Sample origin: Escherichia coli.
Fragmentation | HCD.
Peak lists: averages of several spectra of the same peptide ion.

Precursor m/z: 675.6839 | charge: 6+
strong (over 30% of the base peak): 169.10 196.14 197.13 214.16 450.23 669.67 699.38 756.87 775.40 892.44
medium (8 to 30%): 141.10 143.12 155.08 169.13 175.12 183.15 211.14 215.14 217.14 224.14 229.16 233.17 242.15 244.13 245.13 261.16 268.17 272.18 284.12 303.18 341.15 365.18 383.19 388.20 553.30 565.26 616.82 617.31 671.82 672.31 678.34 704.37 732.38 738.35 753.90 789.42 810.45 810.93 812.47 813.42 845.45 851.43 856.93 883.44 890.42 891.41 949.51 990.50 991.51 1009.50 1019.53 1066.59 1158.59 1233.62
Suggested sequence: LFLTHGHLFGPENLPALN[+0.9840]QN[+0.9840]DVLVYGHTHLPVAEQR, 50%; or LFLTHGHLFGPEN[+0.9840]LPALN[+0.9840]QNDVLVYGHTHLPVAEQR, 20%; or LFLTHGHLFGPEN[+0.9840]LPALNQN[+0.9840]DVLVYGHTHLPVAEQR, 20%
The site of the modification is ambiguous.
Source protein: Phosphodiesterase YfcE (yfcE, P67095)
Position in protein: 101-136
Taxon: Escherichia coli
Fragment assignments for the first candidate: 699.38 [y6], 732.38 [b13^2], 949.51 [y8], 175.12 [y1], 261.16 [b2], 233.17 [a2], 303.18 [y2], 1066.59 [b9], 812.47 [y7], 753.90 [y13^2], 704.37 [y12^2], 810.45 [y14^2], 553.30 [b10-H2O^2], 810.93 [y14^2 M+1]